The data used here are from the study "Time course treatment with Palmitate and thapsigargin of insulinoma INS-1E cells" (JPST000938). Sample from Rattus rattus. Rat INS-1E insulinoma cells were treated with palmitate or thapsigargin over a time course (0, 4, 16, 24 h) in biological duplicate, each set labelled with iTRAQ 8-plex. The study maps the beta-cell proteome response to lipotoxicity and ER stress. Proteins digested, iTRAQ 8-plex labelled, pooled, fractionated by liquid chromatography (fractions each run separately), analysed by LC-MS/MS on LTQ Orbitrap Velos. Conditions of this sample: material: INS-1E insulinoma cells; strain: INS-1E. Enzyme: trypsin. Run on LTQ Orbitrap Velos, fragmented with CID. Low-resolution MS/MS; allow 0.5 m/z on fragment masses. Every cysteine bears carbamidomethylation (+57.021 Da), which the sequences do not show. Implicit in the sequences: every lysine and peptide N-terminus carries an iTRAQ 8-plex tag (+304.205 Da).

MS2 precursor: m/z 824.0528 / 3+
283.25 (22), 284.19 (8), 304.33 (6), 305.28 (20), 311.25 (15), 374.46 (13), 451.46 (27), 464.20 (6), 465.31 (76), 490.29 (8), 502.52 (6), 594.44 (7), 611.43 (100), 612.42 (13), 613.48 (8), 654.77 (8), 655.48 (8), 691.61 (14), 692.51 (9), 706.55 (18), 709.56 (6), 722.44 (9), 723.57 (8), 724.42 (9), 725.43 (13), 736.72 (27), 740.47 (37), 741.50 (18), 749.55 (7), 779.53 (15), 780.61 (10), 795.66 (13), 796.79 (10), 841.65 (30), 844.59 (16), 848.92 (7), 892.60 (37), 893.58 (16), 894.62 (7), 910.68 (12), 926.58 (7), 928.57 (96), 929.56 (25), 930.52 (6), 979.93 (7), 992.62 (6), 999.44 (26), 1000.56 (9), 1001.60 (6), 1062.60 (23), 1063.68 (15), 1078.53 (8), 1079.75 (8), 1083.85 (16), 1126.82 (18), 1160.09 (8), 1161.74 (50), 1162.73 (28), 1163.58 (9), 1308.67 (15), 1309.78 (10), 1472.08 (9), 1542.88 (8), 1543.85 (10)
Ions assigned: 451.46 = y1 | 611.43 = y2 | 740.47 = y3 | 841.65 = y4 | 928.57 = y5 | 465.31 = b1 | 1062.60 = b8 | 1161.74 = b9 | 1308.67 = b10 | 654.77 = b10++ | 736.72 = b11++ | 1542.88 = b12 | 594.44 = y2-NH3 | 722.44 = y3-H2O | 612.42 = y2 13C | 741.50 = y3 13C | 929.56 = y5 13C | 1063.68 = b8 13C
Rank 1: CPEGAGDAVM(ox)YASTECK
Estimated confidence: 99%
Mods: oxidation on M10
Chemical formula: C88[13C]14H164N26[15N]2O36S3
Calculated monoisotopic mass: 2469.1436 Da
Error: -2.8 ppm
Matched intensity: 52%
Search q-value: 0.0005
From protein: Kelch-like ECH-associated protein 1 (Keap1, P57790)
Position in protein: 23-39
Precursor neutral mass: 2469.137 Da
Order taken from the database: P2-A8